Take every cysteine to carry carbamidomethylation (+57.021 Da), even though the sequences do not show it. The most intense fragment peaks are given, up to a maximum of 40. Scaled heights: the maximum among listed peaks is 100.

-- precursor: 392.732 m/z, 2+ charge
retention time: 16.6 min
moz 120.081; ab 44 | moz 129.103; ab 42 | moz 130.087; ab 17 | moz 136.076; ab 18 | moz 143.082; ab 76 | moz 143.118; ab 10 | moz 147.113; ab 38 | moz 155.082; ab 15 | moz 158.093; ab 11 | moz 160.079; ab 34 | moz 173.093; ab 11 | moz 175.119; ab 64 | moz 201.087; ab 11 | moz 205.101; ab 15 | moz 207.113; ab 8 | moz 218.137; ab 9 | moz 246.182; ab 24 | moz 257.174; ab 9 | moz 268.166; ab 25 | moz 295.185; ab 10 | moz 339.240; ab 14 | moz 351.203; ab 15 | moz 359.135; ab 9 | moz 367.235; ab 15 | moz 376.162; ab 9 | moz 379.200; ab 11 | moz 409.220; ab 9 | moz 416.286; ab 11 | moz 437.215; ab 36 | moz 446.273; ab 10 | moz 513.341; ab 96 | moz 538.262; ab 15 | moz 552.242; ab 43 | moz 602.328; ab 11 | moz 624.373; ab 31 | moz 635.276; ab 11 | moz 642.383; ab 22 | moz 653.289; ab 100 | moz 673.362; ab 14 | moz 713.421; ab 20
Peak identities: y1-H2O 129.103 | y1-NH3 130.087 | b2 143.082 | y1 147.113 | y2 246.182 | y5++ 257.174 | int PGL 268.166 | int PGLV 367.235 | y4 416.286 | y5 513.341 | y6-H2O 624.373 | y6 642.383 | y7 713.421
Suggested sequence: AAEPGLVK
Certainty: 0.99
Mods: none
Monoisotopic mass: 783.4491 Da
From protein: Serine/arginine repetitive matrix protein 3 (SRRM3, A6NNA2)
Species: Homo sapiens
Neutral mass: 783.449 Da
Order taken from the database: G5-L6

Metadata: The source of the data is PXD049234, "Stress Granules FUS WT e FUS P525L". Material from Homo sapiens was analysed. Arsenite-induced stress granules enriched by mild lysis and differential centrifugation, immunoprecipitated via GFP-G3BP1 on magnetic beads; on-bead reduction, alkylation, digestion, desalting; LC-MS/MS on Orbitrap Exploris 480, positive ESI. Conditions of this sample: material: stress granule immunoprecipitate; genotype: FUS P525L; treatment: anti-GFP pull-down (GFP-G3BP1); stress: sodium arsenite 0.5 mM. The digesting enzyme was trypsin. Instrument used: Orbitrap Exploris 480. Fragmentation used: HCD.